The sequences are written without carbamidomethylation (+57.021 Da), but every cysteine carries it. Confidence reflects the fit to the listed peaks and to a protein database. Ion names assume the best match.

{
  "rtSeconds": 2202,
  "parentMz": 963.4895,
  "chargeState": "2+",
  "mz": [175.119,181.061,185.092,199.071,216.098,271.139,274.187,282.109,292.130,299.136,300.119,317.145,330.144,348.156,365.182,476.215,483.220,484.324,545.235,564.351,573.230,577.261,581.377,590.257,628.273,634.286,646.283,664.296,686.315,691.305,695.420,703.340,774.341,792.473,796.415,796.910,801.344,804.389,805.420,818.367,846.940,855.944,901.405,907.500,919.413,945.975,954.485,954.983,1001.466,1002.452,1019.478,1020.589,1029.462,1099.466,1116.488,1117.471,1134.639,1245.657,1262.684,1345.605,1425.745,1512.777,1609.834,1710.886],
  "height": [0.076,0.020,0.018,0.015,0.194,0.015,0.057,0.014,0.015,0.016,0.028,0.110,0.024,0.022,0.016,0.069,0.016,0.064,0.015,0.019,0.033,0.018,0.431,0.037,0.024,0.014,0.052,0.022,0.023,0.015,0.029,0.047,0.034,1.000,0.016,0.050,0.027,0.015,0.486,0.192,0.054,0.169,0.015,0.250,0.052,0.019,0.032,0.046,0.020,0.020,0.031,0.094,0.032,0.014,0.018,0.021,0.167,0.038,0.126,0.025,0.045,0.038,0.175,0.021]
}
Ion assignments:
- y1, 175.119
- int PS, 185.092
- b2-17, 199.071
- b2, 216.098
- y2, 274.187
- int YQ, 292.130
- b3-18, 299.136
- b3-17, 300.119
- b3, 317.145
- int PSY-18, 330.144
- int PSY, 348.156
- int PSYQ, 476.215
- b5-18, 483.220
- y4, 484.324
- y5-17, 564.351
- y5, 581.377
- int PSYQN, 590.257
- b6-18, 646.283
- b6, 664.296
- y6, 695.420
- int PSYQNL, 703.340
- b7-18, 774.341
- y7, 792.473
- y14-18(2+), 796.415
- y14-17(2+), 796.910
- y14(2+), 805.420
- y15-18(2+), 846.940
- y15(2+), 855.944
- y8, 907.500
- p-18(2+), 954.485
- p-17(2+), 954.983
- b9-18, 1001.466
- b9-17, 1002.452
- b9, 1019.478
- y9, 1020.589
- b10-18, 1116.488
- b10-17, 1117.471
- y11-17, 1245.657
- y11, 1262.684
- b12, 1345.605
- y12, 1425.745
- y13, 1512.777
- y14, 1609.834
- y15, 1710.886
Top candidate: SQTPSYQNLDPNPPIVR (confidence 99%)
Chemical formula: C84H132N24O28 | Calculated mass: 1924.9643 Da | Explained intensity: 85% | Measured neutral mass: 1924.964 Da

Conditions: Conditions of this sample: run type: standard. Fragmentation | HCD. No biological sample was used; the peptides were synthesised.